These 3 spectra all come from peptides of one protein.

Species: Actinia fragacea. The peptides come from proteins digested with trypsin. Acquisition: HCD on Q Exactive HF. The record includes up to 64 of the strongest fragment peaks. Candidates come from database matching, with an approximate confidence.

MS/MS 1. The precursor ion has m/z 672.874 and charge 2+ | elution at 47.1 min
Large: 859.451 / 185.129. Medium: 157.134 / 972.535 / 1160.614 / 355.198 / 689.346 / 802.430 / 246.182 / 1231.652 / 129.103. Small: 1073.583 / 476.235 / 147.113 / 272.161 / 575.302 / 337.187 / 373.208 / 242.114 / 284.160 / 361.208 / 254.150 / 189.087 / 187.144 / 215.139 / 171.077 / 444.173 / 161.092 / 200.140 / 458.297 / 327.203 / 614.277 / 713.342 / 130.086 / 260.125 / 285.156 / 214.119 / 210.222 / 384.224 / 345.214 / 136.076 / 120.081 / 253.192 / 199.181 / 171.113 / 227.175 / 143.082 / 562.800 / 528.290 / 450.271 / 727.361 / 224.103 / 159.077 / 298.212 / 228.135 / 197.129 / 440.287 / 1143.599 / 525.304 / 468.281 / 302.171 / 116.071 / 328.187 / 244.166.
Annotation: 147.113 y1, 246.182 y2, 361.208 y3, 476.235 y4, 575.302 y5, 689.346 y6, 802.430 y7, 859.451 y8, 972.535 y9, 1073.583 y10, 1160.614 y11, 1231.652 y12, 185.129 b2, 272.161 b3, 373.208 b4, 129.103 y1-H2O, 130.086 y1-NH3, 528.290 y10-H2O 2+, 1143.599 y11-NH3, 254.150 b3-H2O, 355.198 b4-H2O, 468.281 b5-H2O, 525.304 b6-H2O, 157.134 a2, 244.166 a3, 345.214 a4, 159.077 internal-AS, 161.092 internal-ST-CO, 171.077 internal-ST-H2O, 171.113 internal-LG, 187.144 internal-TL-CO, 189.087 internal-ST, 197.129 internal-TL-H2O, 200.140 internal-LN-CO, 214.119 internal-NV, 215.139 internal-TL, 228.135 internal-LN, 242.114 internal-AST-H2O, 260.125 internal-AST, 284.160 internal-STL-H2O, 285.156 internal-GLN, 302.171 internal-STL, 327.203 internal-LNV, 384.224 internal-GLNV, 444.173 internal-NVDD
Rank 1: IASTLGLNVDDVK - high, 99%

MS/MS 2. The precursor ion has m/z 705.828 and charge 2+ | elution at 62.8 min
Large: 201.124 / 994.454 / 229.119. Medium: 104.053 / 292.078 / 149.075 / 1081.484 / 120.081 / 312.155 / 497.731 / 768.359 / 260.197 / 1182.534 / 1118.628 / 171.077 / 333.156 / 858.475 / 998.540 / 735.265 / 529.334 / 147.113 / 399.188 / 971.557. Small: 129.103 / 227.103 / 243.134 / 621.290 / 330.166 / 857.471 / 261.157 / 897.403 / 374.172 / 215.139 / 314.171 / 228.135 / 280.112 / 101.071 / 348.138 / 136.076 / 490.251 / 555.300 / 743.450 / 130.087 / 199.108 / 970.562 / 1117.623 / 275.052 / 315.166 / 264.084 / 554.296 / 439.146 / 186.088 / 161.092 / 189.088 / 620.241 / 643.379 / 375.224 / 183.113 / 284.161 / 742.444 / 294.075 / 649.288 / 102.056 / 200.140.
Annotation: 147.113 y1, 260.197 y2, 375.224 y3, 490.251 y4, 621.290 y5, 768.359 y6, 897.403 y7, 994.454 y8, 497.731 y8 2+, 1081.484 y9, 1182.534 y10, 229.119 b2, 330.166 b3, 129.103 y1-H2O, 130.087 y1-NH3, 312.155 b3-H2O, 399.188 b4-H2O, 201.124 a2, 161.092 internal-TS-CO, 171.077 internal-TS-H2O, 189.088 internal-TS, 199.108 internal-PE-CO, 215.139 internal-LT, 227.103 internal-PE, 374.172 internal-PEF, 620.241 internal-PEFMD, 735.265 internal-PEFMDD, 102.056 immonium E, 104.053 immonium M, 120.081 immonium F
Rank 1: DLTSPEFMDDLK - high, 99%
Likely interfering peptide: MC(cam)FLDVNPTALK, charge 2, m/z 704.85; its peaks: 292.078 b2, 439.146 b3, 529.334 y5, 643.379 y6, 742.444 y7, 857.471 y8, 970.562 y9, 1117.623 y10

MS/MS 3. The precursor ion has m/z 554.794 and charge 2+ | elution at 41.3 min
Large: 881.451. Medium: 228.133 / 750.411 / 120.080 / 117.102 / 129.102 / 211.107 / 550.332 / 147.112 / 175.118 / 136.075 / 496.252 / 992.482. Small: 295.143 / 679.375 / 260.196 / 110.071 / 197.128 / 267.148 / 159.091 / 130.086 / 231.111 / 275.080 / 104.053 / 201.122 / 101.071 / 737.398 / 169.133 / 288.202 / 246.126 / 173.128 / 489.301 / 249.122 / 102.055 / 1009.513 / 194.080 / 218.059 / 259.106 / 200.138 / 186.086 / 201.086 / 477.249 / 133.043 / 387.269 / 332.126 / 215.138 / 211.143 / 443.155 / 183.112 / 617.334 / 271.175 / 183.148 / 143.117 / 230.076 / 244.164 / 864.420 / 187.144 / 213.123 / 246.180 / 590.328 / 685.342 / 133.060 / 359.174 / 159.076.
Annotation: 175.118 y1, 288.202 y2, 387.269 y3, 550.332 y4, 679.375 y5, 750.411 y6, 881.451 y7, 1009.513 y8, 228.133 b2, 359.174 b3, 271.175 y2-NH3, 864.420 y7-NH3, 992.482 y8-NH3, 496.252 y8-H2O 2+, 211.107 b2-NH3, 200.138 a2, 201.086 internal-AE, 332.126 internal-MAE, 101.071 immonium Q, 102.055 immonium E, 104.053 immonium M, 136.075 immonium Y
Rank 1: VQMAEYVLR - high, 99%

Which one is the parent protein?
Uncharacterized protein LOC116289999 (LOC116289999, A0A6P8HJQ9, Actinia tenebrosa).

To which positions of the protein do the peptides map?
DLTSPEFMDDLK (58-69), VQMAEYVLR (133-141), IASTLGLNVDDVK (271-283).

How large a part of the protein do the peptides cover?
The protein has 287 residues and they cover 34 of them (12%).